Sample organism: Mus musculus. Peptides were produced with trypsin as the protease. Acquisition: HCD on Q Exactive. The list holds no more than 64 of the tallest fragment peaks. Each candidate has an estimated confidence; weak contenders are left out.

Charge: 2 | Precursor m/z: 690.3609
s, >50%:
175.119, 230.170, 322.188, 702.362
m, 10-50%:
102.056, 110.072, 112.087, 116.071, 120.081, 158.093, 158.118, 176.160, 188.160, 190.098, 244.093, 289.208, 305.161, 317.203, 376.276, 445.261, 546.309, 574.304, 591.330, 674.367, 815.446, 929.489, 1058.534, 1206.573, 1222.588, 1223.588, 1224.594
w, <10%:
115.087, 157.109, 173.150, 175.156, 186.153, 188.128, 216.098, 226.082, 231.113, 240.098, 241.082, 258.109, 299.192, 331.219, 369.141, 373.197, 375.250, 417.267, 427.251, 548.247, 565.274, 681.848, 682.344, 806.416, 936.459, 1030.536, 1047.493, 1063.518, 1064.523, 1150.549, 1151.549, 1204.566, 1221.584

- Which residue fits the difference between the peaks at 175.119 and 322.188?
  The spacing of 147.069 matches phenylalanine (F), whose residue mass is 147.068.

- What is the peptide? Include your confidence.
  #1 [+229.1629]-SQEQLNEFR (0.99)

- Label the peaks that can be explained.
  m/z 102.056: imm. E
m/z 112.087: imm. R-NH3
m/z 120.081: imm. F
m/z 157.109: y1-H2O
m/z 158.093: y1-NH3
m/z 175.119: y1
m/z 216.098: internal NE-CO
m/z 226.082: internal NE-H2O
m/z 230.170: intact tag
m/z 240.098: internal QE-H2O
m/z 244.093: internal NE
m/z 258.109: internal QE
m/z 289.208: a1
m/z 305.161: y2-NH3
m/z 317.203: b1
m/z 322.188: y2
m/z 417.267: a2
m/z 427.251: b2-H2O
m/z 445.261: b2
m/z 546.309: a3
m/z 548.247: y4-NH3
m/z 565.274: y4
m/z 574.304: b3
m/z 674.367: a4
m/z 681.848: p-NH3²⁺
m/z 682.344: p-NH3²⁺+i
m/z 702.362: b4
m/z 806.416: y6
m/z 815.446: b5
m/z 929.489: b6
m/z 1030.536: a7
m/z 1058.534: b7
m/z 1063.518: y8
m/z 1064.523: y8+i